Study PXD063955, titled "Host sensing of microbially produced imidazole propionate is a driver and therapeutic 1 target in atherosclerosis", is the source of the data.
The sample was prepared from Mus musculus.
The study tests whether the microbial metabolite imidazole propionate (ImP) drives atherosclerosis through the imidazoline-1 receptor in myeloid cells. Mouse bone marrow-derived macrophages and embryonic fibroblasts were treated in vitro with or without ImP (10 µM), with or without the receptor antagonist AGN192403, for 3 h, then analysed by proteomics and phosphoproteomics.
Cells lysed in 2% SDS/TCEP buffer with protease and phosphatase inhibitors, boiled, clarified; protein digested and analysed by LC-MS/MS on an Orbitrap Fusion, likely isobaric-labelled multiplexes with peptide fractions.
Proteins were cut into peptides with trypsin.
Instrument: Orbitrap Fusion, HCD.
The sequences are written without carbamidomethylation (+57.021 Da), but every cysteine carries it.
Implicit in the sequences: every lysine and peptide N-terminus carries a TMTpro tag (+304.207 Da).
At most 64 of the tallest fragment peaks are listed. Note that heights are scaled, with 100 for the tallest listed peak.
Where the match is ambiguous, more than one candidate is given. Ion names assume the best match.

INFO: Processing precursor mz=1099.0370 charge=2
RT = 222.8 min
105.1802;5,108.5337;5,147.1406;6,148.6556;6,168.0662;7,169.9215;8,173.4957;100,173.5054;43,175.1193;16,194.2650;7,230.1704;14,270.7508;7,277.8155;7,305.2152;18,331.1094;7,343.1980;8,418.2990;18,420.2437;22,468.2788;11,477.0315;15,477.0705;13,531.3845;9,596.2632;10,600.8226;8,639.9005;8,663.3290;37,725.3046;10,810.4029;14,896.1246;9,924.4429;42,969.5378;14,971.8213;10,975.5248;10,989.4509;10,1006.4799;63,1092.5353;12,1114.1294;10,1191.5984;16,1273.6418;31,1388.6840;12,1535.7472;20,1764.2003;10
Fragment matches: 175.1193 (y1+ +R), 596.2632 (y4+ +NFC), 725.3046 (y5+ +E), 1006.4799 (y8+ +PLA), 1273.6418 (y11+ +PAV), 420.2437 (b1+ +D), 663.3290 (b3+ +QD), 810.4029 (b4+ +F), 924.4429 (b5+ +N), 1092.5353 (b7+ +PA), 1191.5984 (b8+ +V), 989.4509 (y8-NH3+), 305.2152 (cleaved tag)
Candidates, best first: {"DQDFNPAVPLAENFCR": "almost certain, 99%"}
Formula: C90[13C]7H146N24[15N]2O30S | Calculated mass: 2196.0594 Da | Share of listed intensity explained: 42% | Cleavages seen: 9 of 15 | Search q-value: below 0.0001 | Neutral mass: 2196.059 Da